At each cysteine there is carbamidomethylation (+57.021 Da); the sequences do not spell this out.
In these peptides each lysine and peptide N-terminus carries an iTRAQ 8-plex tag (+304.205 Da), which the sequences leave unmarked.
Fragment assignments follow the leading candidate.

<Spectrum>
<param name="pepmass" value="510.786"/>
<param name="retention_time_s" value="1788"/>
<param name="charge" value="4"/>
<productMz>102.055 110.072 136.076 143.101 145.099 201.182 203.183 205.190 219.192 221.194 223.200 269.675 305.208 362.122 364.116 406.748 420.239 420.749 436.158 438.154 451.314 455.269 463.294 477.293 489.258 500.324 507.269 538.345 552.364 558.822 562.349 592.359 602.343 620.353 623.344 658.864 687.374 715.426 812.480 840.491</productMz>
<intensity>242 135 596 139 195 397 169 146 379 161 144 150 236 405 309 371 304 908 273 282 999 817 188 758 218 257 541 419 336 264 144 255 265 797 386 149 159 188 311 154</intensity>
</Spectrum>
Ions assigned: 102.055 (E immonium) | 110.072 (H immonium) | 136.076 (Y immonium) | 269.675 (y2(2+)) | 305.208 (cleaved tag) | 420.749 (b4(2+)) | 451.314 (y1) | 477.293 (b5(2+)) | 538.345 (y2) | 558.822 (b6(2+)) | 623.344 (b7(2+)) | 658.864 (b8(2+)) | 687.374 (b9(2+)) | 840.491 (b4)
Best match: RLEHLYEAGESK
Confidence: confident
Lower-ranked matches: none
Modifications: only the fixed ones
Molecular formula: C76[13C]14H146N24[15N]2O27
Calculated monoisotopic mass: 2039.1261 Da
Organism: Penaeus vannamei
Observed mass: 2039.115 Da
Order not shown by the fragments: R1-H4

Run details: The sample was sourced from Penaeus vannamei. Sample details: material: hepatopancreas; treatment: white spot syndrome virus infection; time: 12 h post infection. Proteins were subjected to digestion with trypsin. The peptides were measured on Q Exactive HF.